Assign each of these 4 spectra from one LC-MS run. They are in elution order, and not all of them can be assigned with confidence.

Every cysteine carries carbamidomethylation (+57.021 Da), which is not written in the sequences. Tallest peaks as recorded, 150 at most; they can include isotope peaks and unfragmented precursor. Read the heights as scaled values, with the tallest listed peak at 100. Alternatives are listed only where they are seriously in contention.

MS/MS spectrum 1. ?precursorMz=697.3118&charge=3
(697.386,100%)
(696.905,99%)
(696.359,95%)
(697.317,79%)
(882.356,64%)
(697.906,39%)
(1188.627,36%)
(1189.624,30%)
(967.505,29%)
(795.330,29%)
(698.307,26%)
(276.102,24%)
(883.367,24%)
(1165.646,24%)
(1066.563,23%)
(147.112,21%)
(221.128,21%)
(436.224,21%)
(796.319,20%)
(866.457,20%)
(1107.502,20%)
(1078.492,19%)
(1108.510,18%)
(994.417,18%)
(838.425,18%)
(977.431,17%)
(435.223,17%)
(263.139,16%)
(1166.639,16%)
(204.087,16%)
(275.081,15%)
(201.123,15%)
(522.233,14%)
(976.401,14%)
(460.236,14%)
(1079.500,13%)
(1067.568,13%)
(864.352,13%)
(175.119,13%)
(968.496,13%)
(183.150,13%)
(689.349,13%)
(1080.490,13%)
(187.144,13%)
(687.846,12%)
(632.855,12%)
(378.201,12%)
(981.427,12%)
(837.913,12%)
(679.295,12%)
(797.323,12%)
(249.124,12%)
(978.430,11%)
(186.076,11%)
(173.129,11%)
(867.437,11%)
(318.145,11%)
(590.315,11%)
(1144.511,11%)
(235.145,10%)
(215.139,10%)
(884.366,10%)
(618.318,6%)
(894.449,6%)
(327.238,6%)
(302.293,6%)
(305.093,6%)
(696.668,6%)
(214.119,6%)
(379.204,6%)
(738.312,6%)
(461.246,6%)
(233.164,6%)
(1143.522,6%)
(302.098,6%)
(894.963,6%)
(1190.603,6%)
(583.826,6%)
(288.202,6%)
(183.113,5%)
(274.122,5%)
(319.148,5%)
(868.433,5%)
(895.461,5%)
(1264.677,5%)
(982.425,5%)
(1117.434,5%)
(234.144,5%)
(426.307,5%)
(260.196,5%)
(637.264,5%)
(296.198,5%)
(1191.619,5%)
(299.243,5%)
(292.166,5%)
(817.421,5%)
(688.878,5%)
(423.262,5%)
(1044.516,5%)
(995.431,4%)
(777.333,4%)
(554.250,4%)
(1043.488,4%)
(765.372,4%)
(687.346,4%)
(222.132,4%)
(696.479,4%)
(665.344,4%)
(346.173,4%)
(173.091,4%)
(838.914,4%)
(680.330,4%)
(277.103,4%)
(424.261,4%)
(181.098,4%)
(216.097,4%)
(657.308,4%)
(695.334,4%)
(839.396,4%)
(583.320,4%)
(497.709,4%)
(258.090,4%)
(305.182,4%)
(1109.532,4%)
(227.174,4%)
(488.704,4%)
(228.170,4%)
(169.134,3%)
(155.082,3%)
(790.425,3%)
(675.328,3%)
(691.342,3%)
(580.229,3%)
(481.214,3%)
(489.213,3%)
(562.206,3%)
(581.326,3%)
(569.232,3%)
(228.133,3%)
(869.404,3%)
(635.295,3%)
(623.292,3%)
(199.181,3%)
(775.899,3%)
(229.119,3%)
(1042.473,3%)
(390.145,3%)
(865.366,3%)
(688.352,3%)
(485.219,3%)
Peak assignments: 147.112: y1, 275.081: internal-GCG, 305.182: y3, 390.145: b6-NH3^2, 488.704: b8-H2O^2, 497.709: b8^2, 522.233: y5, 554.250: b9^2, 637.264: y6, 738.312: y7, 795.330: y8, 796.319: b6, 797.323: b6 13C, 864.352: y9-H2O, 882.356: y9, 883.367: y9 13C, 884.366: y9 13C2, 976.401: b8-H2O, 981.427: y10, 982.425: y10 13C, 994.417: b8, 1079.500: a9, 1107.502: b9, 1108.510: b9 13C
Putative IDs: {"FKDM(ox)EEPTLVSGTDGCGTK picked at isotope +2": 0.99}
Modified residues: oxidation on M4; Elemental formula: C86H138N22O34S2; Calculated mass: 2086.9187 Da; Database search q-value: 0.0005; Measured neutral mass: 2088.914 Da (M+2 peak)

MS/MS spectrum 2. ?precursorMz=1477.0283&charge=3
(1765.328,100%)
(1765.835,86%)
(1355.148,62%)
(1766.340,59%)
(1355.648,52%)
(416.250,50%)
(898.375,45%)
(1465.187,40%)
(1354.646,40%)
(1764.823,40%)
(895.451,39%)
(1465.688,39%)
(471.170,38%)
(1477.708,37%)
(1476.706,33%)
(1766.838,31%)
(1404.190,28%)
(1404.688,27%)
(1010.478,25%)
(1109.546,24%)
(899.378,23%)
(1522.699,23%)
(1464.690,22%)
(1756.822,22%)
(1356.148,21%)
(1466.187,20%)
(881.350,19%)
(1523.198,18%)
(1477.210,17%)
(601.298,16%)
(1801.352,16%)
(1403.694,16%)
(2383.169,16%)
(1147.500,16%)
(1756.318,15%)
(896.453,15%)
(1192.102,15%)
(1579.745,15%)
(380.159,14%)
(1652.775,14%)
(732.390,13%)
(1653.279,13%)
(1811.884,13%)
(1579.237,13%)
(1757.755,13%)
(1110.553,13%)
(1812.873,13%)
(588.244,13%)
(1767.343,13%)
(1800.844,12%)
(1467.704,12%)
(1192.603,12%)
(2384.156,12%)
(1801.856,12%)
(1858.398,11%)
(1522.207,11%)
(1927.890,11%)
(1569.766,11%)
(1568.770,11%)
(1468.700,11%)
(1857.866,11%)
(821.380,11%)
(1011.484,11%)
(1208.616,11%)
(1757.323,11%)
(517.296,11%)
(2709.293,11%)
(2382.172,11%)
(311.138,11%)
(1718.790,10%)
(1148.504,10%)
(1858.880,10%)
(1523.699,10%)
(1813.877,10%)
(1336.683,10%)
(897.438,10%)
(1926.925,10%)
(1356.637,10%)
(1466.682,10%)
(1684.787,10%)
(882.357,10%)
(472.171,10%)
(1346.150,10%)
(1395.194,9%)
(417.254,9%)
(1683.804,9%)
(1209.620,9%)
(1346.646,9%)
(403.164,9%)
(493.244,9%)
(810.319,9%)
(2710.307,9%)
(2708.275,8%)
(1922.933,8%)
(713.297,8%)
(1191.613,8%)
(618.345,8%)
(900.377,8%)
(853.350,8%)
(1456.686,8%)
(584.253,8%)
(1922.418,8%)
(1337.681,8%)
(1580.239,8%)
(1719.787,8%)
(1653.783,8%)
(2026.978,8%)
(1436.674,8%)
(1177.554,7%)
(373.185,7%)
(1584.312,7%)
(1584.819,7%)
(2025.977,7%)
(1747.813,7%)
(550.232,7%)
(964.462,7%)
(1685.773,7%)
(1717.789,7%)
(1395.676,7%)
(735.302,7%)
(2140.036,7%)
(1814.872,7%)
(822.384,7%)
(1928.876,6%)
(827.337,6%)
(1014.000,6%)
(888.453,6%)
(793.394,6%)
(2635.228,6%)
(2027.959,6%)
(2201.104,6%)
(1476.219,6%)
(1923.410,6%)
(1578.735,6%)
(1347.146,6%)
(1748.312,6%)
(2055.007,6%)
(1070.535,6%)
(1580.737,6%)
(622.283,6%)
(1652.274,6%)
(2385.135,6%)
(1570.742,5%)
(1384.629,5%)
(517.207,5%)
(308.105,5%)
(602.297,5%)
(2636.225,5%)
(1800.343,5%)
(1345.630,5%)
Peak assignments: 311.138: b2, 493.244: b4-NH3, 713.297: y6-NH3, 895.451: b15^2, 1568.770: b28^2, 1717.789: y16-H2O, 1718.790: y16-NH3, 1719.787: y16-NH3 13C, 1756.318: y32-NH3^2, 1756.822: y32-NH3^2 13C, 1757.323: y32-NH3^2 13C2, 1764.823: y32^2, 1765.328: y32^2 13C, 1765.835: y32^2 13C2, 1766.340: y32^2 13C3
Putative IDs: {"YFAKHPRMGYLPVQTVLEGDNM(ox)ETPASSPQLSHDDTHSR picked at isotope +1": 0.15, "FYSTSMVTIM(ox)VKEAMDSGLHFTQSFYSTSISENNTNITK picked at isotope +3": 0.10, "FYSTSM(ox)VTIMVKEAMDSGLHFTQSFYSTSISENNTNITK picked at isotope +3": 0.05}
Measured neutral mass: 4428.063 Da (M+1 peak)

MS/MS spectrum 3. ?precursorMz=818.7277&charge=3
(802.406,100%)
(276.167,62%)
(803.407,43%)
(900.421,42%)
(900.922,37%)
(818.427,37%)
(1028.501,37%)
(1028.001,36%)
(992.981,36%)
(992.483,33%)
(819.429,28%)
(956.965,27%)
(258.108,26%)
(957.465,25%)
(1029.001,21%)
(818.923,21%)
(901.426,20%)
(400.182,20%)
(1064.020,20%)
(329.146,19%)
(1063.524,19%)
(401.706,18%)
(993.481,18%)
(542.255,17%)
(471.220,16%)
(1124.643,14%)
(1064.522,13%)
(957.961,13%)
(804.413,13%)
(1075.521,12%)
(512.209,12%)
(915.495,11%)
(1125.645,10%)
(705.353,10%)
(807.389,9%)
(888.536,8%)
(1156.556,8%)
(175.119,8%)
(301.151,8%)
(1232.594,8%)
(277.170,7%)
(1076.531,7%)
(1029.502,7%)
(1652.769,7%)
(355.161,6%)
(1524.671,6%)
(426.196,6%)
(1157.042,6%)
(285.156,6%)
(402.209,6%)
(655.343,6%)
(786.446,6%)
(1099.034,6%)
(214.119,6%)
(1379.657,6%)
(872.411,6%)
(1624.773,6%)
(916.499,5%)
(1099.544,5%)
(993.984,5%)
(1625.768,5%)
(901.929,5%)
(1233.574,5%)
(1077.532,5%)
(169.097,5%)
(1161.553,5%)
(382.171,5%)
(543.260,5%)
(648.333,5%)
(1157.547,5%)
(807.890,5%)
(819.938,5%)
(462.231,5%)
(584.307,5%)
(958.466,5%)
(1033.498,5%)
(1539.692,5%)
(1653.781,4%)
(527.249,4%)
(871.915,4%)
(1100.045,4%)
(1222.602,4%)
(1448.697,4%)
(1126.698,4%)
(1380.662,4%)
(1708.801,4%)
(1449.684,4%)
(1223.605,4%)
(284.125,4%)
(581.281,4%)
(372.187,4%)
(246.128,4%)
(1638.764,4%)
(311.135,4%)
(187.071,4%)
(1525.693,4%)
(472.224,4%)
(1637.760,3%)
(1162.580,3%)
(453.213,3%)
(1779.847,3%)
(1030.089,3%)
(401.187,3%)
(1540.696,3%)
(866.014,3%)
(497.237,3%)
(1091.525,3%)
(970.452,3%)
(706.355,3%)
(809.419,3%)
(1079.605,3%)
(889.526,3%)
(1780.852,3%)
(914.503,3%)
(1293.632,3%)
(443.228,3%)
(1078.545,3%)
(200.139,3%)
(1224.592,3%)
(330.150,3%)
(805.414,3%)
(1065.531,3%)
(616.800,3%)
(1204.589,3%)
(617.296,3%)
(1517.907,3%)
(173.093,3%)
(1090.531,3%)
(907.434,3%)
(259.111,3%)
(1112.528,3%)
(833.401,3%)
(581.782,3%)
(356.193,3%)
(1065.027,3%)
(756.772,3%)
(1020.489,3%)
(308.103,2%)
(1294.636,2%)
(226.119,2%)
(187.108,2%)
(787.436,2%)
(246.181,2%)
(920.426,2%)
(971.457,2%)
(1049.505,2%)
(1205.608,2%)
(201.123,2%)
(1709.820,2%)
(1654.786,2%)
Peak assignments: 169.097: internal-SV-H2O, 175.119: y1, 187.071: internal-AD, 187.108: internal-SV, 214.119: internal-AAA, 258.108: b3, 259.111: b3 13C, 276.167: y2, 277.170: y2 13C, 285.156: internal-AAAA, 301.151: a4, 311.135: b4-H2O, 329.146: b4, 330.150: b4 13C, 372.187: a5, 382.171: b5-H2O, 400.182: b5, 401.187: b5 13C, 401.706: y8^2, 402.209: y8^2 13C, 443.228: a6, 453.213: b6-H2O, 462.231: y4, 471.220: b6, 472.224: b6 13C, 527.249: internal-PGSVAD, 542.255: b7, 543.260: b7 13C, 648.333: y6, 655.343: b8, 705.353: y7, 706.355: y7 13C, 802.406: y8, 803.407: y8 13C, 804.413: y8 13C2, 805.414: y8 13C3, 871.915: y16^2, 872.411: y16^2 13C, 900.421: y17^2, 900.922: y17^2 13C, 901.426: y17^2 13C2, 901.929: y17^2 13C3, 915.495: y9, 916.499: y9 13C, 956.965: y18^2, 957.465: y18^2 13C, 957.961: y18^2 13C2, 958.466: y18^2 13C3, 992.483: y19^2, 992.981: y19^2 13C, 993.481: y19^2 13C2, 993.984: y19^2 13C3, 1028.001: y20^2, 1028.501: y20^2 13C, 1029.001: y20^2 13C2, 1029.502: y20^2 13C3, 1033.498: b12, 1063.524: y21^2, 1064.020: y21^2 13C, 1064.522: y21^2 13C2, 1065.027: y21^2 13C3, 1075.521: y10, 1076.531: y10 13C, 1077.532: y10 13C2, 1078.545: y10 13C3, 1090.531: y22-NH3^2, 1099.034: y22^2, 1099.544: y22^2 13C, 1100.045: y22^2 13C2, 1156.556: y23^2, 1161.553: b13, 1204.589: y11-H2O, 1222.602: y11, 1223.605: y11 13C, 1232.594: b14, 1293.632: y12, 1294.636: y12 13C, 1379.657: b15, 1380.662: b15 13C, 1539.692: b16, 1540.696: b16 13C, 1624.773: a17, 1625.768: a17 13C, 1652.769: b17, 1653.781: b17 13C, 1654.786: b17 13C2
Putative IDs: {"AADAAAAIGEGLQAFCIPGSVADTR with a sodium ion in place of a proton (+21.982 Da) (unlocalised)": 0.90}
Measured neutral mass: 2453.161 Da

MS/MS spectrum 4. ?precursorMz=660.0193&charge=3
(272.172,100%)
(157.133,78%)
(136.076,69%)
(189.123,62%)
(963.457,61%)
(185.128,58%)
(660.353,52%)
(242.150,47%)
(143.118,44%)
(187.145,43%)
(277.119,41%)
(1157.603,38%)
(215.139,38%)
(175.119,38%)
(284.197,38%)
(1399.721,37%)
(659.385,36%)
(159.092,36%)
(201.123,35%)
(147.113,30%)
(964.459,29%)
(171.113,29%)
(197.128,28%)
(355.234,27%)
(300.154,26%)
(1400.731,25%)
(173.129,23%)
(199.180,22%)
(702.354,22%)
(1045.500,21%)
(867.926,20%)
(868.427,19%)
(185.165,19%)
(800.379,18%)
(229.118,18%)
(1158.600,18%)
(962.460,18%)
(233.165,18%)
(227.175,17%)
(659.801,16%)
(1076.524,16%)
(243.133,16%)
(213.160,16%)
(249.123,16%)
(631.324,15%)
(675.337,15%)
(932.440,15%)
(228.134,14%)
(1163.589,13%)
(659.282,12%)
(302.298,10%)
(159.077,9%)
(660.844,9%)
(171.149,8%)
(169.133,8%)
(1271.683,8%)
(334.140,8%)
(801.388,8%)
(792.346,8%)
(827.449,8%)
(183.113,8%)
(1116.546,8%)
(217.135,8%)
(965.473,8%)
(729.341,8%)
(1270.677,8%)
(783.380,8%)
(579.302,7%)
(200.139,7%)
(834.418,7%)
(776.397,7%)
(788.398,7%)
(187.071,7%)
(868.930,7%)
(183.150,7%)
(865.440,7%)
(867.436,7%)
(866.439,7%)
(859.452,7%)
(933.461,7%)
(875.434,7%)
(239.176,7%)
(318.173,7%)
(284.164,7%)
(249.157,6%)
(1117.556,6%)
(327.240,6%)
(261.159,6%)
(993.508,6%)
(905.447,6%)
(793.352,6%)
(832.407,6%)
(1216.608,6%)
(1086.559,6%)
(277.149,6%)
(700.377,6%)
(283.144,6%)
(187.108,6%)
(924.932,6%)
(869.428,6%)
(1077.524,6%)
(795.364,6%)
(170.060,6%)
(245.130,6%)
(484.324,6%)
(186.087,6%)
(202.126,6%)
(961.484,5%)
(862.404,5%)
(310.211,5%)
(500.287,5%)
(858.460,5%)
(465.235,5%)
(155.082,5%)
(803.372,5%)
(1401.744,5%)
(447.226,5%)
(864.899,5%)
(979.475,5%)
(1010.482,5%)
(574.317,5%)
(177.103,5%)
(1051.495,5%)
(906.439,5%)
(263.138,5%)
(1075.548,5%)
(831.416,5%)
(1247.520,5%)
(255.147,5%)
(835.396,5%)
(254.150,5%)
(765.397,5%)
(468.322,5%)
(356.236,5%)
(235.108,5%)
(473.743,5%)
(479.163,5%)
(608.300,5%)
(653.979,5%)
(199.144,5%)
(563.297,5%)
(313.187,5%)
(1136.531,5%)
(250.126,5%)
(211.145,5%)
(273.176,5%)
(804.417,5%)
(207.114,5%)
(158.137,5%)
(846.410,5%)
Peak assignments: 157.133: a2, 158.137: a2 13C, 171.113: y2-H2O, 185.128: b2, 189.123: y2, 284.197: b3, 300.154: y3-H2O, 327.240: a4, 334.140: internal-FEG, 355.234: b4, 356.236: b4 13C, 447.226: y4-H2O, 465.235: y4, 468.322: b5, 579.302: b11^2, 631.324: y11-H2O^2, 700.377: b13^2, 827.449: b8, 1157.603: b11, 1158.600: b11 13C, 1270.677: b12, 1271.683: b12 13C, 1399.721: b13, 1400.731: b13 13C, 1401.744: b13 13C2
Putative IDs: {"AIVALTEESKDIEIFEGL picked at isotope +1": 0.99}
Modified residues: none; Elemental formula: C89H145N19O31; Calculated mass: 1976.0354 Da; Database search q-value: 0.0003; Measured neutral mass: 1977.036 Da (M+1 peak)

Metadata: Proteins were proteolysed with trypsin.